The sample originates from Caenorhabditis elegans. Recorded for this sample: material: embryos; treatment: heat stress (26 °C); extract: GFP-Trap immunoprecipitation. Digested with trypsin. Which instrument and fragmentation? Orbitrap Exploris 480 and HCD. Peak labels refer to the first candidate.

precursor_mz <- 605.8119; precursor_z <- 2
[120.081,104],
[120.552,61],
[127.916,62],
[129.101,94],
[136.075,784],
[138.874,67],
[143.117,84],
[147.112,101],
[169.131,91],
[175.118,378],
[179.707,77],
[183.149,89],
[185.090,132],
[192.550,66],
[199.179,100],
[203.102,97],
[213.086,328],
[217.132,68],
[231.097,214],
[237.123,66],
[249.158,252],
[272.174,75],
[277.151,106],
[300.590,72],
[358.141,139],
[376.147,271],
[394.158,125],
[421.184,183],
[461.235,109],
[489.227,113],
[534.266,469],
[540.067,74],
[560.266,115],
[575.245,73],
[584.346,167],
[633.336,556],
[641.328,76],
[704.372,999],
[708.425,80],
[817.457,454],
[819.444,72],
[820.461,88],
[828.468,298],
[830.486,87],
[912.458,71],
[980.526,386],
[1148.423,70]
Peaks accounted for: 136.08: imm. Y, 175.12: y1+, 203.10: a2+, 213.09: b2-H2O+, 231.10: b2+, 249.16: int. YL-CO, 277.15: int. YL, 376.15: b3-H2O+, 394.16: b3+, 421.18: y3+, 489.23: b4-H2O+, 534.27: y4+, 560.27: b5-H2O+, 633.34: y5+, 704.37: y6+, 817.46: y7+, 980.53: y8+
Assignment: ETYLAVLMDR
Estimated probability: 0.99
Chemical formula: C53H87N13O17S
Theoretical neutral mass: 1209.6064 Da
Mass error: +2.4 ppm
Explained intensity: 67%
Cleavages seen: 7 of 9
Source protein: Succinate--CoA ligase [GDP-forming] subunit beta, mitochondrial (sucg-1, P53589)
Protein positions: 135-144
Organism: Caenorhabditis elegans
Neutral mass: 1209.609 Da